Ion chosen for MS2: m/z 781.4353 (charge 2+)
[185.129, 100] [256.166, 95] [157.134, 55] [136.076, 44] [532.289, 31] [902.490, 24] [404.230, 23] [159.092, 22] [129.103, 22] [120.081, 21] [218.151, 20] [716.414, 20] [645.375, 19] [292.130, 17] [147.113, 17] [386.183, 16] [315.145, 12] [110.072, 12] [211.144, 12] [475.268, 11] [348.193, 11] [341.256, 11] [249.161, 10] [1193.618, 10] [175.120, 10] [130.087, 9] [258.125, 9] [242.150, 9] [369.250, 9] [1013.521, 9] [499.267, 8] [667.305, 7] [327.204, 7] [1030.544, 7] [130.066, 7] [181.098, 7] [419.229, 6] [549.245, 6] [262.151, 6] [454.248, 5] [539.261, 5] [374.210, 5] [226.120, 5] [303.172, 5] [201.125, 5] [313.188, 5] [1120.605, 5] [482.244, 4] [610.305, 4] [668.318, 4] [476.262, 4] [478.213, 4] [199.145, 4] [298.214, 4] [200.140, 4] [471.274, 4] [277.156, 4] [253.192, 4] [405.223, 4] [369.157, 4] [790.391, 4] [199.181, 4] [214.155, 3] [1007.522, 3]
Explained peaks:
147.11	y1+
218.15	y2+
404.23	y3+
475.27	y4+
532.29	y5+
645.38	y6+
716.41	y7+
902.49	y8+
1030.54	y9+
1193.62	y10+
185.13	b2+
256.17	b3+
369.25	b4+
129.10	y1-H2O+
130.09	y1-NH3+
200.14	y2-H2O+
201.13	y2-NH3+
1013.52	y9-NH3+
157.13	a2+
341.26	a4+
242.15	internal-AIG
249.16	internal-LY-CO
258.13	internal-WA
277.16	internal-LY
292.13	internal-YQ
298.21	internal-LAL
313.19	internal-AIGA
315.15	internal-QW
348.19	internal-ALY
386.18	internal-QWA
478.21	internal-YQW
499.27	internal-QWAI
549.25	internal-YQWA
136.08	Imm-Y
159.09	Imm-W
Proposed sequence: ALALYQWAIGAWAK
Reliability: 99%
Runners-up: n/a
Molecular formula: C77H112N18O17; Theoretical neutral mass: 1560.8453 Da; Share of listed intensity explained: 79%; Protein's organism: Nitrospira moscoviensis; Observed mass: 1560.856 Da; Order taken from the database: A1-L2

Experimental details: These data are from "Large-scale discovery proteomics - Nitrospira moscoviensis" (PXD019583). The sample was obtained from Nitrospira moscoviensis. Sample conditions: strain: M-1; genome: NZ_CP011801.1; material: cells; medium: NOB mineral salts medium with nitrite; setting: membrane bioreactor, steady state; extract: membrane protein fraction (DDM solubilised). The protease used was trypsin. The mass spectrometer was Q Exactive.